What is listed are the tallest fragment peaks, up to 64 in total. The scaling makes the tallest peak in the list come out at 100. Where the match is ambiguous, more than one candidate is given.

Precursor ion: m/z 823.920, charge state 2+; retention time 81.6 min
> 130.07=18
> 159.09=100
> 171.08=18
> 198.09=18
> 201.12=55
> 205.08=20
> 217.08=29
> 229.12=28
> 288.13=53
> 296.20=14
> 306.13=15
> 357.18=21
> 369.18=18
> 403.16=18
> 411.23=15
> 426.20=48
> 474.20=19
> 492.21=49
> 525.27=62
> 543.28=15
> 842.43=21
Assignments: immonium W 159.09, b(5)-H2O 525.27, a(2) 201.12, int(WT) 288.13, y(4) 492.21, b(4)-H2O 426.20, int(TD) 217.08, b(2) 229.12, b(3) 357.18, b(8) 842.43, y(2) 205.08, y(4)-H2O 474.20, int(WTD) 403.16, y(3) 306.13, b(5) 543.28
Peptide matches:
- DLQSVIDALSIWTDA - confident
Elemental formula: C73H115N17O26 | Theoretical neutral mass: 1645.8199 Da | Bond coverage: 7 of 14 | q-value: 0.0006 | From protein: Hydrolase, haloacid dehalogenase-like family (BruAb1_0511, Q57EN2) | Residues: 214-228 | Organism: Brucella abortus | Order not shown by the fragments: D1-L2, S4-V5, I6-A8, L9-I11, D14-A15

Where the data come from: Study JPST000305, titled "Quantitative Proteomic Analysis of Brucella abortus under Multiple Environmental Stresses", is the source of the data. organism=Brucella abortus. Sample details: strain: 104-M; material: cells. The enzyme used for digestion was trypsin. Analysis was carried out on Q Exactive.